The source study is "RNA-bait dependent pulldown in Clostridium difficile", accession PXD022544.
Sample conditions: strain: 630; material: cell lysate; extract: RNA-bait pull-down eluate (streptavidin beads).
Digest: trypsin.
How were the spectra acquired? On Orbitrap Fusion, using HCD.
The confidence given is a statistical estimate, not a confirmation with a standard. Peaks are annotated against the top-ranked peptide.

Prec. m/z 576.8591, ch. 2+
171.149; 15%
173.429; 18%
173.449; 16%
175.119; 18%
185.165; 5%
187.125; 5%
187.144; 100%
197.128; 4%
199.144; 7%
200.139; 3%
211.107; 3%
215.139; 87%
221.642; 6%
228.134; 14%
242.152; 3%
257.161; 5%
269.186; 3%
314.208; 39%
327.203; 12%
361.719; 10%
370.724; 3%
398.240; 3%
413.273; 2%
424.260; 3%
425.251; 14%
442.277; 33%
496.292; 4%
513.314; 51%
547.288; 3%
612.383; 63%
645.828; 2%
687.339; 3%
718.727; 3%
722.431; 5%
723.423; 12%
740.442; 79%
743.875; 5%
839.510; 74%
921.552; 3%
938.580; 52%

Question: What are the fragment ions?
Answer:
175.119 → y1
442.277 → y4
513.314 → y5
257.161 → y5++
612.383 → y6
740.442 → y7
370.724 → y7++
839.510 → y8
938.580 → y9
215.139 → b2
314.208 → b3
413.273 → b4
425.251 → y4-NH3
496.292 → y5-NH3
921.552 → y9-NH3
197.128 → b2-H2O
187.144 → a2
171.149 → internal-VV-CO
199.144 → internal-VV
200.139 → internal-VQ-CO
228.134 → internal-VQ
327.203 → internal-VVQ
398.240 → internal-VQVA

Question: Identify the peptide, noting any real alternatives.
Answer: TIVVQVAPAVR
Probability correct: 99%

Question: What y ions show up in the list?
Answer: y1, y4, y5, y6, y7, y8 and y9.

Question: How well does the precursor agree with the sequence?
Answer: That is an error of +0.9 ppm, since the calculated m/z is 576.8586.

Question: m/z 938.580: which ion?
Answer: m/z 938.580: y9, the last 9 residues (VVQVAPAVR), charge 1+.